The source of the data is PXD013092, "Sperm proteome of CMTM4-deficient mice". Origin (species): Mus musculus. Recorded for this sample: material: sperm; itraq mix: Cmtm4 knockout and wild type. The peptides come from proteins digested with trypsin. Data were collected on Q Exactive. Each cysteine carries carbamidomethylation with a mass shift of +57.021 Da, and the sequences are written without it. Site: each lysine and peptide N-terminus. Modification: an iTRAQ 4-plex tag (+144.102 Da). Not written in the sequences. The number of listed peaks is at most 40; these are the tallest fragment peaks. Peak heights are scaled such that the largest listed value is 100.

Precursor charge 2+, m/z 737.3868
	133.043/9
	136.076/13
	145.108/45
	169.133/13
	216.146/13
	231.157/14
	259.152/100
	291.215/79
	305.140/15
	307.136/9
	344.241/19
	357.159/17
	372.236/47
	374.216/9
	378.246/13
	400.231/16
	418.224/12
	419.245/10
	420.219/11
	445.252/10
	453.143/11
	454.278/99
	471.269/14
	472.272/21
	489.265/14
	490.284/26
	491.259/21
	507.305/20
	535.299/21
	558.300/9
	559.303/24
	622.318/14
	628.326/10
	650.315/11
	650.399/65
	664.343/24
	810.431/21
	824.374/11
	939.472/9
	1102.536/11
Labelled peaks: {"y1": 291.22, "y2": 454.28, "y4": 650.40, "y5": 810.43, "y6": 939.47, "y7": 1102.54, "b1": 259.15, "b2": 372.24, "b3": 535.30, "b4": 664.34, "b5": 824.37, "a1": 231.16, "a2": 344.24, "a3": 507.31, "CPV internal": 357.16, "YEC internal": 453.14, "C(cam) immonium": 133.04, "Y immonium": 136.08, "intact tag": 145.11}
Match: NIYECPVYK [99%]
Modified residues: only the fixed ones
Elemental formula: C62[13C]6H104N14[15N]2O18S
Theoretical neutral mass: 1472.7577 Da
Matched intensity: 68%
Bond coverage: 7 of 8
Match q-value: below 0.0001
Observed mass: 1472.759 Da